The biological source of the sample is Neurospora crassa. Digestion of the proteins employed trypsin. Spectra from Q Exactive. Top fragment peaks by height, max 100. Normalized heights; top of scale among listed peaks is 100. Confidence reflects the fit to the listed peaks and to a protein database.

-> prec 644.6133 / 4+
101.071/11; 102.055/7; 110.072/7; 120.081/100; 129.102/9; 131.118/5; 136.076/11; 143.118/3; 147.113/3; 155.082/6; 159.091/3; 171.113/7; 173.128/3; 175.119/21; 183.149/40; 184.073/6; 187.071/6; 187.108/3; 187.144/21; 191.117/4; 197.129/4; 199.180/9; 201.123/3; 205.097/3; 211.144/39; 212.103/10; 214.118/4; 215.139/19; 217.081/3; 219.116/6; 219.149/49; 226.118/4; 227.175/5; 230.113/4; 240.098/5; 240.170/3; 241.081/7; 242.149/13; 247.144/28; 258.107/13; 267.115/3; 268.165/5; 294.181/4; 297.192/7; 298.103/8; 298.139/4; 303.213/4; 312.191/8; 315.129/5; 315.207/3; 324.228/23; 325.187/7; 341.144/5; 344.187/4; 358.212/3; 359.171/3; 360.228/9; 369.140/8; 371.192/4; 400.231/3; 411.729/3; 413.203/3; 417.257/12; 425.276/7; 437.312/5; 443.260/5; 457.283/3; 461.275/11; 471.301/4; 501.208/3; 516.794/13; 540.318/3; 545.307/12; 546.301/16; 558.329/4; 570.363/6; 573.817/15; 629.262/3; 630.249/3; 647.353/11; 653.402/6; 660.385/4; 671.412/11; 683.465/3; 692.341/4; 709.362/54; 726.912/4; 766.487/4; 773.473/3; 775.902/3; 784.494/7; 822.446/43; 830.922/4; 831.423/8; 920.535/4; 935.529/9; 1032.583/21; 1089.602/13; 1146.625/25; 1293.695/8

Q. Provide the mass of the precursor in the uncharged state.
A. Evaluating 4 × (m/z − 1.00728) gives 2574.424 Da.

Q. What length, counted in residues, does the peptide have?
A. 23 residues long.

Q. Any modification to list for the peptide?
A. No modification to report.

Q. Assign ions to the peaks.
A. 175.12 = y1 +R; 303.21 = y2 +K; 417.26 = y3 +N; 546.30 = y4 +E; 709.36 = y5 +Y; 822.45 = y6 +I; 411.73 = y6(2+); 935.53 = y7 +I; 1032.58 = y8 +P; 516.79 = y8(2+); 1089.60 = y9 +G; 545.31 = y9(2+); 1146.63 = y10 +G; 573.82 = y10(2+); 1293.70 = y11 +F; 647.35 = y11(2+); 775.90 = y14(2+) +EGA; 247.14 = b2 +FV; 360.23 = b3 +L; 461.28 = b4 +T; 558.33 = b5 +P; 671.41 = b6 +I; 784.49 = b7 +I; 400.23 = y3-NH3; 692.34 = y5-NH3; 830.92 = y15-H2O(2+); 831.42 = y15-NH3(2+); 540.32 = b5-H2O; 653.40 = b6-H2O; 766.49 = b7-H2O; 219.15 = a2; 155.08 = internal-GP; 183.15 = internal-PI-CO; 187.07 = internal-EG; 187.14 = internal-LT-CO; 197.13 = internal-LT-H2O; 199.18 = internal-II-CO; 205.10 = internal-FG; 211.14 = internal-PI; 212.10 = internal-GGP; 215.14 = internal-LT; 227.18 = internal-II; 230.11 = internal-QE-CO; 240.10 = internal-QE-H2O; 242.15 = internal-IQ; 258.11 = internal-QE; 268.17 = internal-GPI; 294.18 = internal-LTP-H2O; 312.19 = internal-LTP; 315.13 = internal-QEG; 324.23 = internal-PII; 325.19 = internal-GGPI; 359.17 = internal-FGGP; 371.19 = internal-IQE; 425.28 = internal-LTPI; 437.31 = internal-PIII; 101.07 = imm. Q; 102.06 = imm. E; 120.08 = imm. F; 136.08 = imm. Y

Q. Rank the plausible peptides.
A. {"FVLTPIIIQEGAFGGPIIYENKR": 0.99}

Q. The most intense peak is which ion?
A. The peak at m/z 120.081 is assigned to imm. F, which represents the immonium ion of phenylalanine.

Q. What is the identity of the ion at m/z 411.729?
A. The peak at m/z 411.729 is y6(2+): the last 6 residues (IYENKR), charge 2+.

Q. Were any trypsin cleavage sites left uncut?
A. 1 missed, following K22.

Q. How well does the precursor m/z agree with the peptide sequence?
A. +1.2 ppm, based on a calculated m/z of 644.6125.